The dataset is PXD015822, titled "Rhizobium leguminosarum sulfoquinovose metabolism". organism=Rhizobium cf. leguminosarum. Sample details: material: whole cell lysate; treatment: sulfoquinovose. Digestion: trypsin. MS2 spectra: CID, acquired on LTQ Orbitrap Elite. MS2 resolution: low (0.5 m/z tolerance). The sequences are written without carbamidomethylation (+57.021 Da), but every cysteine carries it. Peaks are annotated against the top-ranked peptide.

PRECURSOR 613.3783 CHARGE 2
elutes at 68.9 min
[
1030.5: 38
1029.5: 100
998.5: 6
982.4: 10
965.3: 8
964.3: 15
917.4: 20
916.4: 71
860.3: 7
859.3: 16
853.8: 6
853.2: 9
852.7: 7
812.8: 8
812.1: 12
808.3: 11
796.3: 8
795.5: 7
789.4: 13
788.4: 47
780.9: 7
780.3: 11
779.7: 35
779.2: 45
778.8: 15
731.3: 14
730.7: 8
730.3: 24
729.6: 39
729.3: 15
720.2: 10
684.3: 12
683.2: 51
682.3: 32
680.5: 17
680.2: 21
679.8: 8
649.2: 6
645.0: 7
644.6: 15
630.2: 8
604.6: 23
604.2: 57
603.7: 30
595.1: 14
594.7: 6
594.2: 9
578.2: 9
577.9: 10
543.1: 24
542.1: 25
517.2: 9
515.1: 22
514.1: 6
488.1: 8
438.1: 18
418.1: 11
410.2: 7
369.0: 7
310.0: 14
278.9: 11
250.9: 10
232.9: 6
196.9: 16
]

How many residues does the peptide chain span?
13 amino acid residues.

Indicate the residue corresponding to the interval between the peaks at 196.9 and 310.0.
The step is 113.1; leucine or isoleucine (L/I) has residue mass 113.1 and matches it.

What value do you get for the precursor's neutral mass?
Applying (m/z − 1.00728) × 2 yields 1224.742 Da.

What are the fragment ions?
mz,ion
418.1,y4
517.2,y5
630.2,y6
731.3,y7
788.4,y8
859.3,y9
916.4,y10
1029.5,y11
515.1,y11 2+
196.9,b2
310.0,b3
438.1,b5
808.3,b9
578.2,b7-H2O
410.2,a5
604.2,p-H2O 2+
789.4,y8 iso1
860.3,y9 iso1
917.4,y10 iso1
1030.5,y11 iso1

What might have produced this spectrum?
PVLGAGTLVSIAK - 0.99

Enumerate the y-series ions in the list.
y4, y5, y6, y7, y8, y9, y10 and y11.

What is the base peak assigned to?
You are looking at y11 at m/z 1029.5, which corresponds to the last 11 residues (LGAGTLVSIAK), charge 1+.